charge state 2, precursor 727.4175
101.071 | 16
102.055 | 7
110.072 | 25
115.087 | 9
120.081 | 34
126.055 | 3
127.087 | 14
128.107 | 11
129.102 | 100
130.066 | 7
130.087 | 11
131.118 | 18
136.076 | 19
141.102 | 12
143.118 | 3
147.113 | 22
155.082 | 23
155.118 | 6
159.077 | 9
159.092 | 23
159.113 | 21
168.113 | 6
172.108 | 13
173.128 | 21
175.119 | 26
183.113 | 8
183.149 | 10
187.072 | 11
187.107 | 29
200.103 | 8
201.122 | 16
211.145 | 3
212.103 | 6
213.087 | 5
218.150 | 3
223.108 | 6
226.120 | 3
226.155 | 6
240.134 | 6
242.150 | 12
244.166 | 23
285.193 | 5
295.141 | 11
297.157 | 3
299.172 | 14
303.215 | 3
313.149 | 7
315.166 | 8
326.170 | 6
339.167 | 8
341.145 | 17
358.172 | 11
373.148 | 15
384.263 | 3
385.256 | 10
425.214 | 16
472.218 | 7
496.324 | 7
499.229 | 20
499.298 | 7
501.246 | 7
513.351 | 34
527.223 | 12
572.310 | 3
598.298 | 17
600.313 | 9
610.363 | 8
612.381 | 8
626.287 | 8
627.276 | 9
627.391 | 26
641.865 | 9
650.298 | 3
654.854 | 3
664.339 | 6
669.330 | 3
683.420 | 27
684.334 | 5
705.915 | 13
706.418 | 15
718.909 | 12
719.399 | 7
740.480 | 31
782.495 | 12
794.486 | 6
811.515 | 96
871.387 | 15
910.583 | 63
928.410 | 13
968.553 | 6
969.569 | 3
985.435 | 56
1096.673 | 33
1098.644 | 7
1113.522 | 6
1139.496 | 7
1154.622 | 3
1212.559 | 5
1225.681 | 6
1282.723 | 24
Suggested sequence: [Carbamyl]-KGEWVALNPLRK
Estimated confidence: confident
Modified residues: carbamylation on the N-terminus
Molecular formula: C66H108N20O17
Monoisotopic mass: 1452.8201 Da
Precursor error: +0.2 ppm
Intensity explained: 43%
Taxon: Homo sapiens
Observed mass: 1452.820 Da
Order not shown by the fragments: G2-E3, P9-L10
Assigned peaks: 129.102 = y1-H2O | 811.515 = y7 | 910.583 = y8 | 513.351 = y4 | 1096.673 = y9 | 740.480 = y6 | 627.391 = y5 | 1282.723 = y11 | 159.092 = imm(W) | 147.113 = y1 | 341.145 = b3-NH3 | 373.148 = int GEW | 299.172 = int ALN | 172.108 = b1 | 718.909 = p-NH3 2+ | 527.223 = b4-NH3 | 130.087 = y1-NH3 | 358.172 = b3 | 641.865 = y11 2+ | 610.363 = y5-NH3 | 626.287 = b5-NH3 | 472.218 = int GEWV | 496.324 = y4-NH3 | 102.055 = imm(E) | 212.103 = b2-NH3 | 794.486 = y7-NH3 | 303.215 = y2

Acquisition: The sample derives from Homo sapiens. Sample details: material: lung tissue; clinical group: lung squamous cell carcinoma tumor; method: label-free LC-MS/MS, Q Exactive, basic reversed-phase fractionation; fraction: bRPLC fraction 08. The sample was digested using trypsin. Ion dissociation was performed by HCD.